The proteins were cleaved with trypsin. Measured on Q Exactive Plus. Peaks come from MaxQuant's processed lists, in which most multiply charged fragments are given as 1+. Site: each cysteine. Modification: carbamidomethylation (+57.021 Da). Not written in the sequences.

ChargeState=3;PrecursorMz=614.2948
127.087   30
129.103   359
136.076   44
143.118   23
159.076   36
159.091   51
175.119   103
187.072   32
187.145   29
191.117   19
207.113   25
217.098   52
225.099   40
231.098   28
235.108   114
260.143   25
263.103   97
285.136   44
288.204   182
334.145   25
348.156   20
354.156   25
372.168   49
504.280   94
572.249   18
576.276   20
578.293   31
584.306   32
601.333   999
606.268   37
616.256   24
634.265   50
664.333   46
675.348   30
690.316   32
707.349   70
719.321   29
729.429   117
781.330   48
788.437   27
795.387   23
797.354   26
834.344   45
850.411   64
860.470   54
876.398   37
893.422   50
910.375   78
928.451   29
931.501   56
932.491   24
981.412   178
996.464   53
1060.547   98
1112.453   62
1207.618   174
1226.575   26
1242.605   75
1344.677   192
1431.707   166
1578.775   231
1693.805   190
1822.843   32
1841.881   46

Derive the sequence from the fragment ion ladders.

The precursor sits at m/z 614.2948 with charge 3+, so the neutral mass is 1839.863 Da.

y ions in order from the C-terminus, measured from water plus a proton (19.018):
y1 175.119: +156.101 = R
y2 288.204: +113.085 = L/I
y4 504.280: +216.076 = a gap (could be D + T, or E + S, in either order)
y5 601.333: +97.053 = P
y6 729.429: +128.096 = K
y7 860.470: +131.041 = M
y8 931.501: +71.031 = A
y9 1060.547: +129.046 = E
y10 1207.618: +147.071 = F
y11 1344.677: +137.059 = H
y12 1431.707: +87.030 = S
y13 1578.775: +147.068 = F
y14 1693.805: +115.030 = D
How far from the last y ion to MH+? 147.06 = F

b fragments, read from the N-terminus, starting with one proton (1.007):
b2 263.103: +262.096 = a gap (could be D + F, or M + M, in either order)
b? 634.265: +371.162 = an open gap
b? 781.330: +147.065 = F
b? 910.375: +129.045 = E
b? 981.412: +71.037 = A
b? 1112.453: +131.041 = M

Putting the steps together: FDFSHFEAMKP{216.076}LR. This is not a full sequence. Read L as L or I.

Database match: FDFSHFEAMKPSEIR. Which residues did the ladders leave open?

Gap 216.076 -> SE (216.075)
Total: 1839.861 Da calculated, 1839.863 Da from the precursor.

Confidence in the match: near certain
Assigned peaks: 601.333 [y5]; 1578.775 [y13]; 1344.677 [y11]; 1693.805 [y14]; 288.204 [y2]; 981.412 [b8]; 1207.618 [y10]; 1431.707 [y12]; 729.429 [y6]; 235.108 [a2]; 175.119 [y1]; 1060.547 [y9]; 263.103 [b2]; 504.280 [y4]; 910.375 [b7]; 707.349 [y12-H2O(2+)]; 1112.453 [b9]; 931.501 [y8]; 860.470 [y7]; 634.265 [b5]; 372.168 [int. FSH]; 781.330 [b6]; 664.333 [y11-NH3(2+)]; 285.136 [int. HF]; 225.099 [int. SH]; 606.268 [a5]; 584.306 [y5-NH3]; 354.156 [int. FSH-H2O]; 260.143 [int. MK]; 932.491 [y8 isotope]; 616.256 [b5-H2O]; 348.156 [int. FEA]